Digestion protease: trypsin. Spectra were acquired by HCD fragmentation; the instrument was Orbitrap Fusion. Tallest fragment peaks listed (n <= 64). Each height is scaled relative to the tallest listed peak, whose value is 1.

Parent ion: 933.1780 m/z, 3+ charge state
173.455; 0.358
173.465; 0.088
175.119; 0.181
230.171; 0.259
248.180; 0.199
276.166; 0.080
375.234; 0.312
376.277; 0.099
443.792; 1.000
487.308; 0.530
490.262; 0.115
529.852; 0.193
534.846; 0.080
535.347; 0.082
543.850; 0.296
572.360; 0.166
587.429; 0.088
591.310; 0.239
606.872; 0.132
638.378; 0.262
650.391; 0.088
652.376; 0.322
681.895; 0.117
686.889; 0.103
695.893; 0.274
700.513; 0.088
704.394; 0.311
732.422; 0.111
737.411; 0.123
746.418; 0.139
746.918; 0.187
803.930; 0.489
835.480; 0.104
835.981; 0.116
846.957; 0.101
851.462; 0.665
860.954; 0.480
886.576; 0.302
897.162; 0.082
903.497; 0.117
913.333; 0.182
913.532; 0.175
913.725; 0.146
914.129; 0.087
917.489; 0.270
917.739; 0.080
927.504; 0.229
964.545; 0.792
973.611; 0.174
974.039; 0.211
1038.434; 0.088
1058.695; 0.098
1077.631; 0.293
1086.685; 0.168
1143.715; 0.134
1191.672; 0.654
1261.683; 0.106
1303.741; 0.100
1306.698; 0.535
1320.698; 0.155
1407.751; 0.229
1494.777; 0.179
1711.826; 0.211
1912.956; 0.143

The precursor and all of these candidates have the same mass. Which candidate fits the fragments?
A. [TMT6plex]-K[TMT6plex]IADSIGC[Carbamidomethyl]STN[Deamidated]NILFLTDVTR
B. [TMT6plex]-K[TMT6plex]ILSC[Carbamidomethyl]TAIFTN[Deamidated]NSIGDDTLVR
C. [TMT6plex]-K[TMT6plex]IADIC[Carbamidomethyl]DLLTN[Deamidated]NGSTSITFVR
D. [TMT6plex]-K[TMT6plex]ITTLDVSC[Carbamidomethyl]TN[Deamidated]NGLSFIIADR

A ([TMT6plex]-K[TMT6plex]IADSIGC[Carbamidomethyl]STN[Deamidated]NILFLTDVTR). b and y ions matched: 33 for A, 3 for B, 5 for C and 4 for D.

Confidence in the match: 0.99
Peaks accounted for:
- y1, 175.12
- tag ion, 230.17
- y2, 276.17
- y3, 375.23
- b4(2+), 443.79
- b5(2+), 487.31
- y4, 490.26
- b6-H2O(2+), 534.85
- b6-H2O(2+) M+1, 535.35
- b6(2+), 543.85
- b7(2+), 572.36
- b1, 587.43
- y5, 591.31
- b8(2+), 652.38
- b9-H2O(2+), 686.89
- b9(2+), 695.89
- b2, 700.51
- y6, 704.39
- b10-H2O(2+), 737.41
- b10(2+), 746.42
- b10(2+) M+1, 746.92
- b11(2+), 803.93
- y7, 851.46
- b12(2+), 860.95
- b4, 886.58
- b13(2+), 917.49
- parent-NH3(3+), 927.50
- y8, 964.55
- b5, 973.61
- b14(2+), 974.04
- a6, 1058.70
- y9, 1077.63
- b6, 1086.69
- b7, 1143.72
- y10, 1191.67
- b19(2+), 1261.68
- b8, 1303.74
- y11, 1306.70
- y12, 1407.75
- y13, 1494.78
- y15, 1711.83